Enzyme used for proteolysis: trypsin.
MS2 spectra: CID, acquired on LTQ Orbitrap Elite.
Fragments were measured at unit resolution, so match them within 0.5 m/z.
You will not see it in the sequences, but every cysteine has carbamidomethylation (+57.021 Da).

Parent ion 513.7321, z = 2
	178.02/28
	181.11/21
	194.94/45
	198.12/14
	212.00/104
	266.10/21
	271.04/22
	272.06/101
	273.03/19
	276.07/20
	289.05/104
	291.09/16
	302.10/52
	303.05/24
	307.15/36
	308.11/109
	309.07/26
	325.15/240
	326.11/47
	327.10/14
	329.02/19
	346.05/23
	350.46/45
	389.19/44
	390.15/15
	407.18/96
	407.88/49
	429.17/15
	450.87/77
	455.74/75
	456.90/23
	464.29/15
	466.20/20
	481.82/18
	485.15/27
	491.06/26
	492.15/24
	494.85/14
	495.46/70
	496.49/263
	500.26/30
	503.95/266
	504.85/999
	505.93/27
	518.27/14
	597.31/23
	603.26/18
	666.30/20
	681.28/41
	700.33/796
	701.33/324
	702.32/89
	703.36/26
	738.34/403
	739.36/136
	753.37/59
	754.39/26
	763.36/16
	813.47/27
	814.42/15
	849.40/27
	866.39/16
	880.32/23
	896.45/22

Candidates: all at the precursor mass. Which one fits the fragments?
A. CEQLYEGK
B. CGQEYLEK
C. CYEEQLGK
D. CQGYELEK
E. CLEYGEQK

CQGYELEK, option D.

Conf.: 99%
Interpreted peaks:
y2 +EK	276.07
y3 +L	389.19
y5 +YE	681.28
y6 +G	738.34
b2 +CQ	289.05
b3 +G	346.05
b7	880.32
y4-H2O	500.26
y7-NH3	849.40
b2-H2O	271.04
b2-NH3	272.06
b4-H2O	491.06
prec-H2O^2	504.85
y3 13C	390.15
y6 13C	739.36